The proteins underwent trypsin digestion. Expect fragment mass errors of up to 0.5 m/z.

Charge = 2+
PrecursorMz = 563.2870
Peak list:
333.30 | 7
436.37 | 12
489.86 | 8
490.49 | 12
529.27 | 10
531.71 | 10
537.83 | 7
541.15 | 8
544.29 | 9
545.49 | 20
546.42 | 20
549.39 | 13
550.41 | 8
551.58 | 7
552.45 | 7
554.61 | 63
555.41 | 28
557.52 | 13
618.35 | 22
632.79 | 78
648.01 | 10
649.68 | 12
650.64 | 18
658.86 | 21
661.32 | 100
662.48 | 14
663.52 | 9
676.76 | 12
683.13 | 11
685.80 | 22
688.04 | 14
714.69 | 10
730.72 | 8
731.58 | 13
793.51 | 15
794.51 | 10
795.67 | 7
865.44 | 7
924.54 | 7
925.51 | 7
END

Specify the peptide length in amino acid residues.
Its length is 10 residues.

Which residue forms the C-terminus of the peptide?
Lysine (K)

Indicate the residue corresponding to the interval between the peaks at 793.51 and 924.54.
The gap equals 131.03 and corresponds to methionine (M), which has a residue mass of 131.04.

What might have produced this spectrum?
NSMMLLTTSK - near certain

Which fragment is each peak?
- b3, 333.30
- y4, 436.37
- y5, 549.39
- precursor-H2O^2+, 554.61
- y7, 793.51
- y7 13C, 794.51
- y8, 924.54

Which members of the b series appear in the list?
b3.

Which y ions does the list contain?
y4, y5, y7 and y8.

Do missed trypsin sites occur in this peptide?
No, none.

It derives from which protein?
Catenin alpha-2 (CGI_10024442, K1QV87), residues 217 to 226 (not unique: other genes encoding it, 3).